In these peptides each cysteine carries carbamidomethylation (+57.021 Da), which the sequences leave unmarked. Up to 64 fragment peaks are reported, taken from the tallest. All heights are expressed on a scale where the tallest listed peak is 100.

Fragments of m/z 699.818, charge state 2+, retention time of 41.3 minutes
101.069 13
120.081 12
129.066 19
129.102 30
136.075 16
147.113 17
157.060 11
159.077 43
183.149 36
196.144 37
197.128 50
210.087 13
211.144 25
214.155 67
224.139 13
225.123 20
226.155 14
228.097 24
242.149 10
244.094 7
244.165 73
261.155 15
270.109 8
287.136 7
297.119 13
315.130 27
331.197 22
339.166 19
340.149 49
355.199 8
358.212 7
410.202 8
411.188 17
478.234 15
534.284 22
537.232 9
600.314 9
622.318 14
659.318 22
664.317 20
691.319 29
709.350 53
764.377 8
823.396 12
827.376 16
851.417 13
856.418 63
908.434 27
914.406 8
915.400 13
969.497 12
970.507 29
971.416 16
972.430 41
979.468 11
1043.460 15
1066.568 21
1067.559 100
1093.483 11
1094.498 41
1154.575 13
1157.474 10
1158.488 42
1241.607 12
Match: QIDAGSYWM[+15.9949]SPK
Match probability: 0.90
PTMs: oxidation on M9; Monoisotopic mass: 1397.6286 Da; Matched intensity: 32%; Backbone bonds with an ion: 9 of 11; Protein: Peptidase S59 domain-containing protein (SMACR_03414, A0A8S8ZGR2); Protein positions: 890-901; Order not shown by the fragments: Q1-I2, D3-A4
Peak identities: a1 at 101.07, y1-18 at 129.10, immonium Y at 136.08, y1 at 147.11, a2 at 214.16, b2-18 at 224.14, b2-17 at 225.12, y2-18 at 226.16, b2 at 242.15, DAG internal at 244.09, y2 at 244.17, y3 at 331.20, b3-18 at 339.17, b3-17 at 340.15, b4-18 at 410.20, b4-17 at 411.19, y4 at 478.23, y5-64 at 600.31, y5 at 664.32, y6 at 827.38, y7 at 914.41, y8 at 971.42
Another precursor seems to contribute: ASSSPLFSSYQPK (2+), giving b2 at 159.08, y5 at 622.32, y6 at 709.35, y7 at 856.42, y8 at 969.50

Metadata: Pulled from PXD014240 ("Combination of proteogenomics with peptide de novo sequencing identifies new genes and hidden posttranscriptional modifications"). Organism of origin: Sordaria macrospora. The digesting enzyme was trypsin.